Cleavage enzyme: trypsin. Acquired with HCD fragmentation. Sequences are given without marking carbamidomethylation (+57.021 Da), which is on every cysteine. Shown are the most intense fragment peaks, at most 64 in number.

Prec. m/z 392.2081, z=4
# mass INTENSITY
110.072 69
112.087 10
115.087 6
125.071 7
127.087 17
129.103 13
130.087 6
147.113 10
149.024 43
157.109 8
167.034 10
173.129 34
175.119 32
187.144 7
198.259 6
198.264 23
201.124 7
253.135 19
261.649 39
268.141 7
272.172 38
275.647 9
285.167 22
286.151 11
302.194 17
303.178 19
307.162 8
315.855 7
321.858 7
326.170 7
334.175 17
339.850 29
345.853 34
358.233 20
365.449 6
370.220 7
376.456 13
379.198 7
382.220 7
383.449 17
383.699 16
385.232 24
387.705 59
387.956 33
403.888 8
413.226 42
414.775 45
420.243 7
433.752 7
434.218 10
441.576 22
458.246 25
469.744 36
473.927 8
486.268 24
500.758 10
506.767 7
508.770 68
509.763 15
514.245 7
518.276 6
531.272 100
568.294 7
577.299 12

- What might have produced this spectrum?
  RQQHTLRDPMQR (firm)

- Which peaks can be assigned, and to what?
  {"110.072": "imm H", "112.087": "imm R-17", "157.109": "y1-18", "175.119": "y1", "268.141": "y6^3", "275.647": "b4^2", "285.167": "b2", "286.151": "y2-17", "303.178": "y2", "326.170": "b5^2", "345.853": "b8^3", "385.232": "a3", "387.705": "precursor-18^4", "387.956": "precursor-17^4", "413.226": "b3", "434.218": "y3", "458.246": "y7^2", "486.268": "internal-TLRD", "508.770": "y8^2", "509.763": "b8-17^2", "514.245": "y4-17", "518.276": "b8^2", "531.272": "y4", "568.294": "y9-18^2", "577.299": "y9^2"}

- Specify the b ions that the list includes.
  b2, b3, b4, b5 and b8.

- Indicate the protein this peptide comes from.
  HAUS augmin-like complex subunit 5 (HAUS5, O94927), residues 138 to 149.